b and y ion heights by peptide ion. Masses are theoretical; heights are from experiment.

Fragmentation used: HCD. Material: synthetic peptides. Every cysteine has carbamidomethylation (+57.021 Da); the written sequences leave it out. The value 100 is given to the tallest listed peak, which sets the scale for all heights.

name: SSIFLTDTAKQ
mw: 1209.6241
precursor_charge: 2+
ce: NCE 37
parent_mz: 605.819
peak_list:
  - [147.076, 81, "y1"]
  - [175.071, 49, "b2"]
  - [275.171, 100, "y2"]
  - [288.155, 70, "b3"]
  - [346.208, 28, "y3"]
  - [435.224, 19, "b4"]
  - [447.256, 38, "y4"]
  - [562.283, 36, "y5"]
  - [663.331, 92, "y6"]
  - [776.415, 72, "y7"]
  - [923.483, 70, "y8"]
  - [1036.567, 11, "y9"]

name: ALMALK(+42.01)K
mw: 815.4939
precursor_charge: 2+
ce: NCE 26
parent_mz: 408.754
peak_list:
  - [147.113, 12, "y1"]
  - [185.128, 35, "b2"]
  - [316.169, 6, "b3"]
  - [316.694, 13, "y5++"]
  - [317.218, 15, "y2"]
  - [373.236, 4, "y6++"]
  - [430.302, 22, "y3"]
  - [501.340, 43, "y4"]
  - [632.380, 100, "y5"]
  - [745.464, 2, "y6"]

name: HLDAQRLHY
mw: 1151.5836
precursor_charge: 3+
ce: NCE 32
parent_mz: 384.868
peak_list:
  - [182.081, 43, "y1"]
  - [251.150, 47, "b2"]
  - [319.140, 20, "y2"]
  - [358.696, 2, "y5++"]
  - [361.191, 100, "b6++"]
  - [366.177, 21, "b3"]
  - [394.214, 18, "y6++"]
  - [417.733, 27, "b7++"]
  - [432.224, 3, "y3"]
  - [437.214, 8, "b4"]
  - [451.728, 13, "y7++"]
  - [486.262, 18, "b8++"]
  - [508.270, 14, "y8++"]
  - [565.273, 4, "b5"]
  - [588.325, 8, "y4"]
  - [716.384, 5, "y5"]
  - [721.374, 23, "b6"]
  - [787.421, 10, "y6"]
  - [834.458, 15, "b7"]
  - [902.448, 14, "y7"]

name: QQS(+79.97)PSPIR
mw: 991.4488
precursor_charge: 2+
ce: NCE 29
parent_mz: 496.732
peak_list:
  - [175.119, 30, "y1"]
  - [257.124, 11, "b2"]
  - [285.174, 7, "y5++"]
  - [288.203, 4, "y2"]
  - [385.256, 80, "y3"]
  - [424.123, 6, "b3"]
  - [432.702, 3, "y7++"]
  - [472.288, 32, "y4"]
  - [569.341, 100, "y5"]
  - [736.339, 16, "y6"]

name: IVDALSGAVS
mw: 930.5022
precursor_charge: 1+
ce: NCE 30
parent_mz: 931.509
peak_list:
  - [205.118, 4, "y2"]
  - [213.160, 21, "b2"]
  - [328.187, 49, "b3"]
  - [399.224, 100, "b4"]
  - [512.308, 25, "b5"]
  - [599.340, 11, "b6"]
  - [656.361, 13, "b7"]
  - [727.398, 36, "b8"]
  - [826.467, 5, "b9"]

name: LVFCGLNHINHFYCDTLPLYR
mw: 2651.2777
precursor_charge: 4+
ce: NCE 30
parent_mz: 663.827
peak_list:
  - [175.119, 7, "y1"]
  - [213.160, 24, "b2"]
  - [274.663, 26, "y4++"]
  - [338.182, 7, "y2"]
  - [360.228, 1, "b3"]
  - [451.266, 10, "y3"]
  - [548.319, 100, "y4"]
  - [661.403, 10, "y5"]
  - [702.329, 9, "b17+++"]
  - [711.683, 2, "y17+++"]
  - [726.864, 2, "b12++"]
  - [742.853, 2, "y11++"]
  - [762.451, 13, "y6"]
  - [765.026, 6, "y18+++"]
  - [799.875, 2, "y12++"]
  - [814.049, 28, "y19+++"]
  - [856.417, 4, "y13++"]
  - [877.478, 11, "y7"]
  - [888.411, 2, "b14++"]
  - [924.946, 6, "y14++"]
  - [945.924, 11, "b15++"]
  - [981.968, 5, "y15++"]
  - [996.448, 8, "b16++"]
  - [1037.508, 19, "y8"]
  - [1038.510, 14, "y16++"]
  - [1067.020, 13, "y17++"]
  - [1147.036, 4, "y18++"]
  - [1200.572, 14, "y9"]
  - [1347.640, 2, "y10"]

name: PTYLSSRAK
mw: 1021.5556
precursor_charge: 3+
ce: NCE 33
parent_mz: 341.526
peak_list:
  - [147.113, 23, "y1"]
  - [199.108, 11, "b2"]
  - [218.150, 4, "y2"]
  - [231.145, 1, "y4++"]
  - [274.661, 2, "y5++"]
  - [362.171, 7, "b3"]
  - [374.251, 3, "y3"]
  - [412.735, 2, "y7++"]
  - [461.283, 19, "y4"]
  - [548.315, 100, "y5"]
  - [661.399, 81, "y6"]
  - [824.462, 8, "y7"]

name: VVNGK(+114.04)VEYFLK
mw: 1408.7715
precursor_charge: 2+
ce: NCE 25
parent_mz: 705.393
peak_list:
  - [147.113, 17, "y1"]
  - [199.144, 30, "b2"]
  - [260.197, 11, "y2"]
  - [313.187, 13, "b3"]
  - [370.208, 3, "b4"]
  - [407.265, 12, "y3"]
  - [520.792, 4, "y7++"]
  - [549.303, 11, "y8++"]
  - [570.329, 14, "y4"]
  - [606.325, 100, "y9++"]
  - [612.346, 10, "b5"]
  - [655.859, 22, "y10++"]
  - [699.371, 22, "y5"]
  - [711.415, 6, "b6"]
  - [798.440, 40, "y6"]
  - [840.457, 5, "b7"]
  - [1003.521, 7, "b8"]
  - [1040.578, 9, "y7"]
  - [1097.599, 38, "y8"]
  - [1150.589, 6, "b9"]
  - [1211.642, 63, "y9"]
  - [1263.673, 8, "b10"]

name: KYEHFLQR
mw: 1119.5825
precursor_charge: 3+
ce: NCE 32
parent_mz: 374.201
peak_list:
  - [175.119, 37, "y1"]
  - [279.637, 2, "b4++"]
  - [292.166, 2, "b2"]
  - [303.178, 39, "y2"]
  - [350.698, 67, "y5++"]
  - [415.219, 6, "y6++"]
  - [416.262, 83, "y3"]
  - [421.208, 3, "b3"]
  - [496.751, 13, "y7++"]
  - [558.267, 14, "b4"]
  - [563.330, 100, "y4"]
  - [700.389, 35, "y5"]
  - [829.432, 8, "y6"]

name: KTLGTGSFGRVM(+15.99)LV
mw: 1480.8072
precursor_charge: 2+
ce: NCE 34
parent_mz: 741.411
peak_list:
  - [118.086, 8, "y1"]
  - [230.150, 65, "b2"]
  - [231.170, 15, "y2"]
  - [343.234, 31, "b3"]
  - [378.206, 8, "y3"]
  - [400.255, 15, "b4"]
  - [501.303, 12, "b5"]
  - [503.277, 8, "b10++"]
  - [552.812, 4, "b11++"]
  - [558.325, 4, "b6"]
  - [626.329, 15, "b12++"]
  - [626.840, 12, "y12++"]
  - [645.357, 8, "b7"]
  - [677.363, 8, "y13++"]
  - [682.871, 19, "b13++"]
  - [690.397, 27, "y6"]
  - [792.425, 4, "b8"]
  - [837.465, 27, "y7"]
  - [924.497, 31, "y8"]
  - [981.519, 73, "y9"]
  - [1082.566, 38, "y10"]
  - [1139.588, 100, "y11"]
  - [1252.672, 62, "y12"]
  - [1353.719, 31, "y13"]

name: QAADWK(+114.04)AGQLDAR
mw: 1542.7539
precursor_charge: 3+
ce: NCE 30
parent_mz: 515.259
peak_list:
  - [175.119, 8, "y1"]
  - [200.103, 6, "b2"]
  - [237.637, 1, "y4++"]
  - [246.156, 69, "y2"]
  - [271.140, 7, "b3"]
  - [301.666, 2, "y5++"]
  - [330.177, 1, "y6++"]
  - [361.183, 32, "y3"]
  - [365.696, 1, "y7++"]
  - [386.167, 4, "b4"]
  - [471.725, 2, "b8++"]
  - [474.267, 44, "y4"]
  - [486.765, 15, "y8++"]
  - [572.246, 12, "b5"]
  - [579.804, 14, "y9++"]
  - [602.326, 23, "y5"]
  - [637.318, 2, "y10++"]
  - [659.347, 100, "y6"]
  - [672.836, 3, "y11++"]
  - [685.328, 2, "b12++"]
  - [708.355, 2, "y12++"]
  - [730.384, 97, "y7"]
  - [972.522, 6, "y8"]

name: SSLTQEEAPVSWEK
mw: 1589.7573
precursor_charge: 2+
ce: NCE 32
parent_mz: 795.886
peak_list:
  - [147.113, 11, "y1"]
  - [175.071, 12, "b2"]
  - [276.155, 15, "y2"]
  - [288.155, 11, "b3"]
  - [389.203, 23, "b4"]
  - [462.235, 22, "y3"]
  - [473.237, 1, "y8++"]
  - [517.262, 4, "b5"]
  - [549.267, 50, "y4"]
  - [601.788, 2, "y10++"]
  - [646.304, 5, "b6"]
  - [648.335, 5, "y5"]
  - [652.312, 5, "y11++"]
  - [745.388, 100, "y6"]
  - [775.347, 2, "b7"]
  - [816.425, 51, "y7"]
  - [846.384, 2, "b8"]
  - [945.468, 42, "y8"]
  - [1074.510, 61, "y9"]
  - [1202.569, 20, "y10"]
  - [1303.616, 22, "y11"]
  - [1315.616, 1, "b12"]
  - [1416.701, 1, "y12"]

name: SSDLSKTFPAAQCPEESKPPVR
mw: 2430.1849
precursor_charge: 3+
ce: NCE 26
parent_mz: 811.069
peak_list:
  - [290.098, 15, "b3"]
  - [403.182, 8, "b4"]
  - [468.293, 62, "y4"]
  - [490.214, 8, "b5"]
  - [519.783, 54, "y9++"]
  - [599.798, 38, "y10++"]
  - [663.827, 8, "y11++"]
  - [683.420, 23, "y6"]
  - [697.324, 15, "b13++"]
  - [699.346, 8, "y12++"]
  - [719.357, 15, "b7"]
  - [783.391, 62, "y14++"]
  - [812.462, 15, "y7"]
  - [856.925, 31, "y15++"]
  - [866.425, 31, "b8"]
  - [907.449, 38, "y16++"]
  - [971.496, 15, "y17++"]
  - [1015.012, 23, "y18++"]
  - [1034.515, 15, "b10"]
  - [1038.558, 100, "y9"]
  - [1105.552, 15, "b11"]
  - [1198.589, 23, "y10"]
  - [1233.611, 23, "b12"]
  - [1393.642, 15, "b13"]